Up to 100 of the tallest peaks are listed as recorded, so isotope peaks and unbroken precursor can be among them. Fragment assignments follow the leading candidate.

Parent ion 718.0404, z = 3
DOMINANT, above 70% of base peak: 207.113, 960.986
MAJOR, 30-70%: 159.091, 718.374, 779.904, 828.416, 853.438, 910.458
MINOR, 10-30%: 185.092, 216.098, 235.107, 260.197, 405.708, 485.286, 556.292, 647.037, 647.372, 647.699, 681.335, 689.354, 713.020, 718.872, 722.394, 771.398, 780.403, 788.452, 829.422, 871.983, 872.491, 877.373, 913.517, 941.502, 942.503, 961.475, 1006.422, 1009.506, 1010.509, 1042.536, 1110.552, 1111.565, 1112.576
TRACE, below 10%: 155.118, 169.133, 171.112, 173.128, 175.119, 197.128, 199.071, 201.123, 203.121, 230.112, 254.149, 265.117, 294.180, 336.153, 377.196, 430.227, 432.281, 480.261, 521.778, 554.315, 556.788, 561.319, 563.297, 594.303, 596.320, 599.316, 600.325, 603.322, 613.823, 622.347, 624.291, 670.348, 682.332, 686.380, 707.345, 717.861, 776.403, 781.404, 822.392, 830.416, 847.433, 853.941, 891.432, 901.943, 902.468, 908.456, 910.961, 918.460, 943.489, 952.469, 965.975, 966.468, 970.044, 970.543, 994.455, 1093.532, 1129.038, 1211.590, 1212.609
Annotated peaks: imm(W) 159.091, internal-ATG 230.112, y2 294.180, b7-H2O++ 377.196, b8-H2O++ 405.708, internal-TTQV 430.227, y3 480.261, b10++ 521.778, b11-H2O++ 563.297, y4 594.303, b5 599.316, b5 iso1 600.325, b12-H2O++ 613.823, b6 670.348, y5 681.335, y5 iso1 682.332, b7 771.398, b15++ 779.904, b15++ iso1 780.403, b8 828.416, b8 iso1 829.422, y7-NH3 891.432, y7 908.456, b9 941.502, b9 iso1 942.503, y8 1009.506, y8 iso1 1010.509, b10 1042.536, y9-NH3 1093.532, y9 1110.552, y10 1211.590
Candidate peptides:
1. RELAEATGLTTTQVSNWFK, 99%
Mods: none; Molecular formula: C95H150N26O31; Bond coverage: 12 of 18; Measured neutral mass: 2151.099 Da; Stretches of unproven order: R1-E5, Q13-V14, F18-K19
Probably co-isolated: AYTNFDAERDALNIETAIK (3+, m/z 719.03): b2 235.107, y2 260.197, b3 336.153, y4 432.281, y5 561.319, y7 788.452

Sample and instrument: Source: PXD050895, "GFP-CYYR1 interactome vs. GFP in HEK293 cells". Species of origin: Homo sapiens. Sample conditions: strain: HEK293; material: cell lysate; extract: GFP-Trap affinity pull-down. Enzyme: trypsin. Measured on Q Exactive HF-X (HCD).